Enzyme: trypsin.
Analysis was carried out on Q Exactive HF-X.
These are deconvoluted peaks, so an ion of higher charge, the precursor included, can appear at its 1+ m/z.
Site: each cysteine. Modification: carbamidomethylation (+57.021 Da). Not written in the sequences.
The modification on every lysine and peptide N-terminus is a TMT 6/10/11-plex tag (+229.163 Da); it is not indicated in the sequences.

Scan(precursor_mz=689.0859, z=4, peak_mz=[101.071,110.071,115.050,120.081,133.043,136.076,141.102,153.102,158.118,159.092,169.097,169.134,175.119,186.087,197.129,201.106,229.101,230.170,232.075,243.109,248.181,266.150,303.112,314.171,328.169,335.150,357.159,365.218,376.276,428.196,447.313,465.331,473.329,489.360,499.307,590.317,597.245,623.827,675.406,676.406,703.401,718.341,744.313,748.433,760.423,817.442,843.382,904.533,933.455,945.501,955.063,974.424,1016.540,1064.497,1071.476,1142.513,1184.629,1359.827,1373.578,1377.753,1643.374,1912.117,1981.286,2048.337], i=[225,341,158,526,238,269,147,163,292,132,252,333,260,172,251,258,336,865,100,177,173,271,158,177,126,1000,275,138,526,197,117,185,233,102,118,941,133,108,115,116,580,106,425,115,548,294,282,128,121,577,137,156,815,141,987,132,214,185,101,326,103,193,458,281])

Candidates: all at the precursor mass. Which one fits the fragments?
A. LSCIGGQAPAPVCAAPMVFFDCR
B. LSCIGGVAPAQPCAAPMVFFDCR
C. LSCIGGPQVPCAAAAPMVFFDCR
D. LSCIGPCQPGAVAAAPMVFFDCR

A: LSCIGGQAPAPVCAAPMVFFDCR.

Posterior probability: 0.99
Peaks accounted for: 335.150: y(2) | 1071.476: y(8) | 590.317: b(3) | 230.170: whole tag | 1016.540: b(8) | 703.401: b(4) | 945.501: b(7) | 760.423: b(5) | 120.081: imm F | 744.313: y(5) | 229.101: PM internal | 169.134: PV-CO internal | 817.442: b(6) | 843.382: y(6) | 357.159: PVC internal | 266.150: PAP internal | 175.119: y(1) | 201.106: PM-CO internal | 169.097: AP internal | 197.129: PV internal | 133.043: imm C(cam) | 101.071: imm Q | 1184.629: b(10) | 428.196: APVC internal | 243.109: GGQ internal | 186.087: GQ internal | 303.112: CAA internal | 115.050: GG internal | 974.424: y(7) | 141.102: AP-CO internal | 365.218: PAPV internal | 597.245: y(4) | 1142.513: y(9) | 328.169: PMV internal | 675.406: a(4) | 1373.578: y(11) | 232.075: CA internal